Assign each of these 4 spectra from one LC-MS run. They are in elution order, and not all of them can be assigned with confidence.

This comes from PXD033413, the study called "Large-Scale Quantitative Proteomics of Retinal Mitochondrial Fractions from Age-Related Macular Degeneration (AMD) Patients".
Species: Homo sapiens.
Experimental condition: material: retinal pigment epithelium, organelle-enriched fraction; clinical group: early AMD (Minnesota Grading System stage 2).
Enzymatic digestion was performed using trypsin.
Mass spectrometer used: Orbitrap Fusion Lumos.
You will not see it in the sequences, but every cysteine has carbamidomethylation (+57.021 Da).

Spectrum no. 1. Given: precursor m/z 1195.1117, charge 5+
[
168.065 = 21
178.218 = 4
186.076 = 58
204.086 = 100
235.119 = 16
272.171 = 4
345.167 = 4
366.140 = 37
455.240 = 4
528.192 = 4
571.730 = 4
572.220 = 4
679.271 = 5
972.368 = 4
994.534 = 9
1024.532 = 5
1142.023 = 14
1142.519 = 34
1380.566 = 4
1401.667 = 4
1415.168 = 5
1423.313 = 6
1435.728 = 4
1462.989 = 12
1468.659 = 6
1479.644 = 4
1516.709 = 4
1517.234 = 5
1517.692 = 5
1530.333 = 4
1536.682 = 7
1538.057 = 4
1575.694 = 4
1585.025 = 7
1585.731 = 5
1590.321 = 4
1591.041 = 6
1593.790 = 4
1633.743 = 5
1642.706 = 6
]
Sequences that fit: unknown
Observed mass: 5970.522 Da

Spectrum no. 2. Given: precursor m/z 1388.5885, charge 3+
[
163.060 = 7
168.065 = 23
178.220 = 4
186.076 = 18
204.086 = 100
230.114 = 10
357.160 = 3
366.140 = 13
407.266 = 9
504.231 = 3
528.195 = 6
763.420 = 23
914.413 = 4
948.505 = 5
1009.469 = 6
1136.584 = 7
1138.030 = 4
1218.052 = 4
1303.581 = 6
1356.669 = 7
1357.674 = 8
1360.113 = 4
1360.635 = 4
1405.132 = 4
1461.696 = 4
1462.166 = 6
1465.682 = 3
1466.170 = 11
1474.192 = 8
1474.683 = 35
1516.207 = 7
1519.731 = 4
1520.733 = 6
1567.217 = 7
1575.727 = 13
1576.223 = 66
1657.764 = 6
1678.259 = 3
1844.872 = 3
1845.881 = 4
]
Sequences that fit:
1) TQLGN[Glycan:HexNAc2Hex5]CSGIGDSTHYGYSTGQPCVFIK (probable)
Intensity explained: 59%; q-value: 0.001; Observed mass: 4162.744 Da
Identified fragments:
mz,ion
168.065,HexNAc-2H2O oxonium
186.076,HexNAc-H2O oxonium
204.086,HexNAc oxonium
230.114,b2
357.160,PCV internal
366.140,HexHexNAc oxonium
407.266,y3
504.231,PCVF internal
528.195,Hex2HexNAc oxonium
763.420,y6
914.413,b9-NH3
948.505,y8
1136.584,y10
1356.669,y12
1357.674,y12 13C
1474.192,Y0++
1519.731,y13
1520.733,y13 13C
1575.727,Y1++
1844.872,y16
1845.881,y16 13C

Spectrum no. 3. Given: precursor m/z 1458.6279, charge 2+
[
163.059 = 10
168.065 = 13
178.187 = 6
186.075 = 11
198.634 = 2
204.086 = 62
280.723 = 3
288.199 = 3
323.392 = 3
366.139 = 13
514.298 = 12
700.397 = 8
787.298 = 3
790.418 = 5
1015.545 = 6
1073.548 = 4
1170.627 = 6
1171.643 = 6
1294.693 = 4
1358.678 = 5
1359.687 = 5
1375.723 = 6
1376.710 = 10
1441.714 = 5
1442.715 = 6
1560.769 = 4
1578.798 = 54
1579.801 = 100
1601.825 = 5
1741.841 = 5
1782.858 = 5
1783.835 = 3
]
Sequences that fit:
1) FN[Glycan:HexNAc2Hex7]VSLDSVPELR (probable)
Intensity explained: 73%; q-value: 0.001; Observed mass: 2915.241 Da
Identified fragments:
mz,ion
168.065,HexNAc-2H2O oxonium
186.075,HexNAc-H2O oxonium
204.086,HexNAc oxonium
288.199,y2
366.139,HexHexNAc oxonium
514.298,y4
700.397,y6
1015.545,y9
1375.723,Y0
1578.798,Y1
1579.801,Y1 13C

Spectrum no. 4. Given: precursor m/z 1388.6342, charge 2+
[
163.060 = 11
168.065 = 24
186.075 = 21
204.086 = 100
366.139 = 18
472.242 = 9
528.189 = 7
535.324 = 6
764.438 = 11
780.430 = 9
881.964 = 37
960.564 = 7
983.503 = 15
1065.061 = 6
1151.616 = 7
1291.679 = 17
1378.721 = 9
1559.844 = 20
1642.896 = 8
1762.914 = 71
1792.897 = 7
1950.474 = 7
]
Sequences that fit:
1) TPSVSPN[Glycan:HexNAc2Hex5]ITQLFQK (probable)
Intensity explained: 81%; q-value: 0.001; Observed mass: 2775.254 Da
Identified fragments:
mz,ion
168.065,HexNAc-2H2O oxonium
186.075,HexNAc-H2O oxonium
204.086,HexNAc oxonium
366.139,HexHexNAc oxonium
472.242,b5
528.189,Hex2HexNAc oxonium
535.324,y4
764.438,y6
780.430,Y0++
881.964,Y1++
983.503,Y2++
1559.844,Y0
1762.914,Y1